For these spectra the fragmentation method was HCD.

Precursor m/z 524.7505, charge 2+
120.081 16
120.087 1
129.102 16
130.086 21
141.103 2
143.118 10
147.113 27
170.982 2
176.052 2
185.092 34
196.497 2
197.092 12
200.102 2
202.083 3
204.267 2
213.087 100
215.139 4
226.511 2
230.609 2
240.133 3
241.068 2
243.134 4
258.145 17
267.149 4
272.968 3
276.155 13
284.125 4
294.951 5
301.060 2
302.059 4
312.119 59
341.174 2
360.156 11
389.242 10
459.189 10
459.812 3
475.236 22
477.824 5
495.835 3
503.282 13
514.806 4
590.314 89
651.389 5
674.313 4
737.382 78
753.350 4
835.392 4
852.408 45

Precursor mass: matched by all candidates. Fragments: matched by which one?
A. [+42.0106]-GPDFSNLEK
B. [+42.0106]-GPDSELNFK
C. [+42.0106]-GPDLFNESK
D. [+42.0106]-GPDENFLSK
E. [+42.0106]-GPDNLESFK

A = [+42.0106]-GPDFSNLEK.

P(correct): 0.99
Identified fragments: 120.081 Imm-F, 129.102 y1-H2O, 130.086 y1-NH3, 147.113 y1, 185.092 PD-CO internal, 197.092 b2, 202.083 SN internal, 213.087 PD internal, 215.139 LE-CO internal, 243.134 LE internal, 258.145 y2-H2O, 276.155 y2, 284.125 a3, 312.119 b3, 360.156 PDF internal, 389.242 y3, 459.189 b4, 475.236 y8++, 503.282 y4, 590.314 y5, 674.313 PDFSNL internal, 737.382 y6, 835.392 y7-NH3, 852.408 y7